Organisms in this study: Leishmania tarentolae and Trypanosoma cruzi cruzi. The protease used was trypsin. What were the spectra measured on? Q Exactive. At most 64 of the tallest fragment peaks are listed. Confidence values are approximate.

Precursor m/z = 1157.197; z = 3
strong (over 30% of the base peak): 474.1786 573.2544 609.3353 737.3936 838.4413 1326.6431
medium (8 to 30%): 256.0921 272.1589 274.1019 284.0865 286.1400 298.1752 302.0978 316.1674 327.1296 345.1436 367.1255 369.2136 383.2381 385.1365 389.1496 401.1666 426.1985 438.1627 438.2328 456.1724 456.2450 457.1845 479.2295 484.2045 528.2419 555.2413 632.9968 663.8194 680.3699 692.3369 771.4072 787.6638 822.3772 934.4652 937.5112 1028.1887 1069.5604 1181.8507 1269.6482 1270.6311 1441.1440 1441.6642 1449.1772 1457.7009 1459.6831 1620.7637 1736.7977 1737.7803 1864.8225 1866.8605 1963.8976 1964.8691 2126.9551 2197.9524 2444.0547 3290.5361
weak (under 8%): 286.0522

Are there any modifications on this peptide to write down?
No modification to report.

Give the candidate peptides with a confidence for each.
1. VEGDTAPLSASPFAYVEDYMGSNMVTGAPEHVK (0.90)

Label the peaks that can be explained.
609.3353 [y5] | 838.4413 [y8] | 573.2544 [b6] | 1326.6431 [y13] | 737.3936 [y7] | 555.2413 [b6-18] | 302.0978 [int. EGD] | 1864.8225 [y17] | 401.1666 [b4] | 1457.7009 [y14] | 1620.7637 [y15] | 1963.8976 [y18] | 1449.1772 [y27(2+)] | 937.5112 [y9] | 2126.9551 [y19] | 456.2450 [int. PLSAS] | 274.1019 [int. GDT] | 2197.9524 [y20] | 680.3699 [y6] | 298.1752 [int. PLS] | 383.2381 [y3] | 272.1589 [int. LSA] | 256.0921 [int. GDT-18] | 484.2045 [b5-18] | 286.1400 [b3] | 369.2136 [int. APLS] | 663.8194 [y13(2+)] | 316.1674 [int. PFA] | 284.0865 [int. EGD-18] | 479.2295 [int. PFAY]

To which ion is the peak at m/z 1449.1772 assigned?
The ion observed at m/z 1449.1772 is y27(2+). It represents the last 27 residues (PLSASPFAYVEDYMGSNMVTGAPEHVK), charge 2+.

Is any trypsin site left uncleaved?
Missed sites: 0.

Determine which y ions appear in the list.
y3, y5, y6, y7, y8, y9, y13, y14, y15, y17, y18, y19, y20 and y27.

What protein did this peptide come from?
Uncharacterized protein (LtaPh_2209500, A0A640KGX4, Leishmania tarentolae), residues 93 to 125.